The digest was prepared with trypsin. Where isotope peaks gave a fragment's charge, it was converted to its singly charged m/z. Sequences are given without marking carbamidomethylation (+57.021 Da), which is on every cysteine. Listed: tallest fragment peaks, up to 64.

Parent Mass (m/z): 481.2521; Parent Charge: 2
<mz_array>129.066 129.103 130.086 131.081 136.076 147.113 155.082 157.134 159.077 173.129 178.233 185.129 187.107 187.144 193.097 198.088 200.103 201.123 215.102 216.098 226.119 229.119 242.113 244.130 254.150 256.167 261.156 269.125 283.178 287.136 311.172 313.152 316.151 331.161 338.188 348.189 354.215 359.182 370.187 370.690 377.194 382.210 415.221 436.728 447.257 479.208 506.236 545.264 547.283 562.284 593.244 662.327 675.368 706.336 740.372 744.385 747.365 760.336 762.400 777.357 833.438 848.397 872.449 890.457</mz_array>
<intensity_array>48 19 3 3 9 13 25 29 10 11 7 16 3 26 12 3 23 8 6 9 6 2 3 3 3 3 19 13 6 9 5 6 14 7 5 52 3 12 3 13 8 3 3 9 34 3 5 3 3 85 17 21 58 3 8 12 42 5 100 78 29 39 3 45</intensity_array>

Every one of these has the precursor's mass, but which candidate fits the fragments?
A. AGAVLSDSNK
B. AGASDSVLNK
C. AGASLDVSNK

C
Per candidate, the matched b and y ions number 8 for A, 10 for B and 13 for C.

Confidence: 99%
Peak assignments: [(762.400, "y7"), (562.284, "y5"), (675.368, "y6"), (348.189, "y3"), (129.066, "b2"), (890.457, "y9"), (447.257, "y4"), (833.438, "y8"), (200.103, "b3"), (129.103, "y1-H2O"), (261.156, "y2"), (316.151, "internal SLD"), (269.125, "b4-H2O"), (147.113, "y1"), (744.385, "y7-H2O"), (173.129, "internal SL-CO"), (159.077, "internal AS"), (436.728, "y9-H2O++"), (287.136, "b4"), (216.098, "internal GAS"), (201.123, "internal SL"), (331.161, "y3-NH3"), (215.102, "internal DV"), (338.188, "y6++"), (198.088, "internal GAS-H2O"), (872.449, "y9-H2O"), (415.221, "internal SLDV"), (382.210, "b5-H2O"), (187.107, "internal VS"), (244.130, "y2-NH3"), (130.086, "y1-NH3"), (131.081, "internal AS-CO"), (229.119, "internal LD")]